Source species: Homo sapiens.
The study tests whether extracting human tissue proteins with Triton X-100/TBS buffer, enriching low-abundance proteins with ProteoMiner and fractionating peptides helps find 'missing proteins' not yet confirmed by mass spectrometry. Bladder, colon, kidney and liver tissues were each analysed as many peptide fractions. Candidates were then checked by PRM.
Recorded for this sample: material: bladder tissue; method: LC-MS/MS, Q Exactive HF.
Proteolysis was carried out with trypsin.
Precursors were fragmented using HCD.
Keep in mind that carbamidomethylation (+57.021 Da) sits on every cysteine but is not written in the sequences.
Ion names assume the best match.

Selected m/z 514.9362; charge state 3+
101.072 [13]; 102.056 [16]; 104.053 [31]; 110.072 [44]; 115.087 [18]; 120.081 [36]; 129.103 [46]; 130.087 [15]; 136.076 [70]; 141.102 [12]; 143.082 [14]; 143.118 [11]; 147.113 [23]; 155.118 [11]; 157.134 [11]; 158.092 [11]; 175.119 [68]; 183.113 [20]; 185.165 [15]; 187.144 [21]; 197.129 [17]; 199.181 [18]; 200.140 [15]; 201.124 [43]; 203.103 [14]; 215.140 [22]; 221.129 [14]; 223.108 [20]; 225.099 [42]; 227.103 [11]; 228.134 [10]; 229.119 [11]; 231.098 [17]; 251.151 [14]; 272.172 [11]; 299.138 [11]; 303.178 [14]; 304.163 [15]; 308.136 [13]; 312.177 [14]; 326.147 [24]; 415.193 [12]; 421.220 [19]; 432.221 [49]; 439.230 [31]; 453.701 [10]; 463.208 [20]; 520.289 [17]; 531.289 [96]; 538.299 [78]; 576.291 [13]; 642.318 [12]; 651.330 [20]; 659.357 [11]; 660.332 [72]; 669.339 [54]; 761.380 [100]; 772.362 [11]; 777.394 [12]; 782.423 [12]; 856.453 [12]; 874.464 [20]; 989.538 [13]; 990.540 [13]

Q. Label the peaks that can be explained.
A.
y(1)	175.119
y(2)	304.163
y(3)	432.221
y(4)	531.289
y(5)	660.332
y(6)	761.380
y(7)	874.464
b(2)	225.099
b(3)	326.147
b(4)	439.230
b(5)	538.299
b(6)	669.339
b(7)	782.423
y(1)-NH3	158.092
y(3)-NH3	415.193
y(5)-H2O	642.318
y(7)-H2O	856.453
b(3)-H2O	308.136
b(4)-H2O	421.220
b(5)-H2O	520.289
b(6)-H2O	651.330
int. TI-CO	187.144
int. TI-H2O	197.129
int. VQ-CO	200.140
int. EV-CO	201.124
int. TE-CO	203.103
int. TI	215.140
int. VQ	228.134
int. EV	229.119
int. TE	231.098
imm Q	101.072
imm E	102.056
imm M	104.053
imm H	110.072

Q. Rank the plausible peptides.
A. SHTIVMLTEVQER, 99%